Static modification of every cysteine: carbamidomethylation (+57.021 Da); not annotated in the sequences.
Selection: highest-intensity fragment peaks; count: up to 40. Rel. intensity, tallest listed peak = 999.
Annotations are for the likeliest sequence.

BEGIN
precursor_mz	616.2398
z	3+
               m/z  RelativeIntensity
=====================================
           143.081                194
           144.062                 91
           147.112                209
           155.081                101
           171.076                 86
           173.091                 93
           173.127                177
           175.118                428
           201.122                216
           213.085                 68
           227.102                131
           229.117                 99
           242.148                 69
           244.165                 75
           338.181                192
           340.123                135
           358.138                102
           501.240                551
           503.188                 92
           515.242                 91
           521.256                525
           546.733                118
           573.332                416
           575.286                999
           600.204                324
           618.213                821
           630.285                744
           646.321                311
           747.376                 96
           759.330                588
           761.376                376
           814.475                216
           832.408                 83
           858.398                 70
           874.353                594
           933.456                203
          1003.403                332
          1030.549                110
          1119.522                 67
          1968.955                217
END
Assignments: y1 (175.118), y2 (338.181), y3 (501.240), y4 (630.285), y5 (759.330), y6 (874.353), y7 (1003.403), b3 (340.123), b4 (503.188), b5 (618.213), b6²⁺ (358.138), b5-H2O (600.204), internal DP (213.085), internal PE (227.102)
Call: SN(deam)HYDPEEDEEYYR
Chance of being right: 0.95
Modified residues: deamidation on N2 | Theoretical neutral mass: 1845.6966 Da

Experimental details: Sample from Homo sapiens. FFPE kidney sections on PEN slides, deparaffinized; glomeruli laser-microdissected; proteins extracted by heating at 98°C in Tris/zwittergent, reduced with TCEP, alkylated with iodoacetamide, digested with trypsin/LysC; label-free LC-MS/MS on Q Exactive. Conditions of this sample: material: kidney glomeruli (laser-microdissected, FFPE biopsy); clinical group: control (time zero kidney transplant). The digestion used trypsin. The experiment used Q Exactive as its mass spectrometer.